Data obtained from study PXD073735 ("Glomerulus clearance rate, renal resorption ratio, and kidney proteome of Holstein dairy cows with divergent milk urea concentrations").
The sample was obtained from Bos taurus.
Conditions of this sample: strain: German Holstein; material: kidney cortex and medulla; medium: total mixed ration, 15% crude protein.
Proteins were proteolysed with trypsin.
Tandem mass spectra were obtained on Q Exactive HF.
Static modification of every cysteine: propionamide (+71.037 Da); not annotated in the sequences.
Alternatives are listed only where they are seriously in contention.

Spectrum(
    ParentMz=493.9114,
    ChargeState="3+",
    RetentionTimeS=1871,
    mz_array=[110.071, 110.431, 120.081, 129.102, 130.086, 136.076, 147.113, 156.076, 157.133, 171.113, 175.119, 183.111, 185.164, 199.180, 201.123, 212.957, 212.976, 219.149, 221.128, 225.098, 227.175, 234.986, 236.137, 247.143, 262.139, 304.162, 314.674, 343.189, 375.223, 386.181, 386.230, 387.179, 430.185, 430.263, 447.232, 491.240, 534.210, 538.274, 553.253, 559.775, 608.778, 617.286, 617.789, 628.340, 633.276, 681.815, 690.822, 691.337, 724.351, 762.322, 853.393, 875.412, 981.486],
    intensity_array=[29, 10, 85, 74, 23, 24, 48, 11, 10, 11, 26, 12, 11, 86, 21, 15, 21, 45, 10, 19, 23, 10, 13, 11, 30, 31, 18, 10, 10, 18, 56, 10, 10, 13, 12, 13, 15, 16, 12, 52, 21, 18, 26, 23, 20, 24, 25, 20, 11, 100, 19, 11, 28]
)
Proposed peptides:
  VFN[Deamidated]HKEADYIDK (very strong, 98%)
Modifications: deamidation on N3 | Calculated mass: 1478.7042 Da | Precursor error: +5.5 ppm | Bond coverage: 9 of 11 | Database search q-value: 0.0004 | Protein match: Zeta-crystallin (CRYZ, O97764) | Location: 197-208 | Protein's organism: Bos taurus | Observed mass: 1478.712 Da
Peak assignments: 110.07 = imm(H), 120.08 = imm(F), 129.10 = y1-H2O, 130.09 = y1-NH3, 136.08 = imm(Y), 147.11 = y1, 219.15 = a2, 247.14 = b2, 262.14 = y2, 375.22 = y3, 491.24 = y8^2, 553.25 = b9^2, 559.78 = y9^2, 608.78 = y10-NH3^2, 617.29 = y10^2, 617.79 = y10^2 isotope, 681.82 = y11-H2O^2, 690.82 = y11^2, 724.35 = y6, 853.39 = y7, 981.49 = y8